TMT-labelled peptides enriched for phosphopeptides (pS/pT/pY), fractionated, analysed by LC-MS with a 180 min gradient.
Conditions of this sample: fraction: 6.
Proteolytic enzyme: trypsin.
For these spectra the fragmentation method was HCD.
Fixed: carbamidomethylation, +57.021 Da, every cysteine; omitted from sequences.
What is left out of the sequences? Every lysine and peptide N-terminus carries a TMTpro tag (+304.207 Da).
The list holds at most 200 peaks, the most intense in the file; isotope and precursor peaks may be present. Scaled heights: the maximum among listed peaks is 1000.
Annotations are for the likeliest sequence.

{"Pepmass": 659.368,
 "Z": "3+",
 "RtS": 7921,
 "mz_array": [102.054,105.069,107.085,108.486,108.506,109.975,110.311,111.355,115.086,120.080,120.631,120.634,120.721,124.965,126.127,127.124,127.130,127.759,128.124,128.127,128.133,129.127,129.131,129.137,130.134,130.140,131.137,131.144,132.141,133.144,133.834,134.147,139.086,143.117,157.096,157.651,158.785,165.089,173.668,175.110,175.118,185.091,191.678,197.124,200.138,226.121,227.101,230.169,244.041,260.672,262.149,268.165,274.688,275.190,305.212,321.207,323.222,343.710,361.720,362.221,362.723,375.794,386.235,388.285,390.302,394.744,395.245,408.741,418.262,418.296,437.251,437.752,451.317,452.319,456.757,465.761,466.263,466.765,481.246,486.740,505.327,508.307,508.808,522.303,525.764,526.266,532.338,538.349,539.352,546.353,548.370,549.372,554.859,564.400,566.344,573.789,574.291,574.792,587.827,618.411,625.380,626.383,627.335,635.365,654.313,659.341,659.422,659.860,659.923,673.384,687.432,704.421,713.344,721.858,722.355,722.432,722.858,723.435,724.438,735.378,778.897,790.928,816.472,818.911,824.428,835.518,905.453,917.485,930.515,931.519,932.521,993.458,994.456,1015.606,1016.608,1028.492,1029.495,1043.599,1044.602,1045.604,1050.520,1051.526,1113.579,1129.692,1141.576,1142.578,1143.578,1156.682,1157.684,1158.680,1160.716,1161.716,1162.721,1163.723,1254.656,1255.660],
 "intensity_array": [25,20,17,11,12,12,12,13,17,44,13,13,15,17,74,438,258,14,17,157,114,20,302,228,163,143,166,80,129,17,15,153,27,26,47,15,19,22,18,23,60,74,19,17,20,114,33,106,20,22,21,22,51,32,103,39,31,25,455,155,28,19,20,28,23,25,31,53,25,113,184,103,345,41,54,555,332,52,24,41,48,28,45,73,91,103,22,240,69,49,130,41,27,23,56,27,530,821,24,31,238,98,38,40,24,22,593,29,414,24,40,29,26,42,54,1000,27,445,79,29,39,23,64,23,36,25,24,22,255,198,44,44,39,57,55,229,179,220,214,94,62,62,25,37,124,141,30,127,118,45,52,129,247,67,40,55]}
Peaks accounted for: y1 = 451.317; y2 = 538.349; y3 = 625.380; y4 = 722.432; y4++ = 361.720; y5 = 835.518; y5++ = 418.262; b1 = 418.296; b2 = 505.327; b3 = 618.411; b7 = 1028.492; b8 = 1141.576; b9 = 1254.656; y2-H2O++ = 260.672; y4-H2O = 704.421; y9-NH3++ = 587.827; b4-H3PO4 = 687.432; b5-H3PO4 = 816.472; b7-H3PO4 = 930.515; b8-H3PO4 = 1043.599; b9-H3PO4 = 1156.682; a1 = 390.302; a8 = 1113.579; internal PS-CO = 157.096; internal PS = 185.091; imm. E = 102.054; tag ion = 305.212; reporter = 126.127; reporter = 127.124; reporter = 127.130; reporter = 128.124; reporter = 128.127; reporter = 128.133; reporter = 129.127; reporter = 129.131; reporter = 129.137; reporter = 130.134; reporter = 130.140; reporter = 131.137; reporter = 131.144; reporter = 132.141; reporter = 133.144; reporter = 134.147; y4++ isotope = 362.221; y4++ 2nd isotope = 362.723; y1 isotope = 452.319; y2 isotope = 539.352; y3 isotope = 626.383; y4 isotope = 723.435; y4 2nd isotope = 724.438; b7-H3PO4 isotope = 931.519; b7-H3PO4 2nd isotope = 932.521; b7 isotope = 1029.495; b8-H3PO4 isotope = 1044.602; b8-H3PO4 2nd isotope = 1045.604; b8 isotope = 1142.578; b8 2nd isotope = 1143.578; b9-H3PO4 isotope = 1157.684; b9-H3PO4 2nd isotope = 1158.680; b9 isotope = 1255.660
Likeliest peptide: LSLS(ph)EGGLIPSSK, almost certain
Molecular formula: C72[13C]14H149N16[15N]4O29P; Matched intensity: 55%; Backbone bonds with an ion: 9 of 12; Neutral mass: 1975.082 Da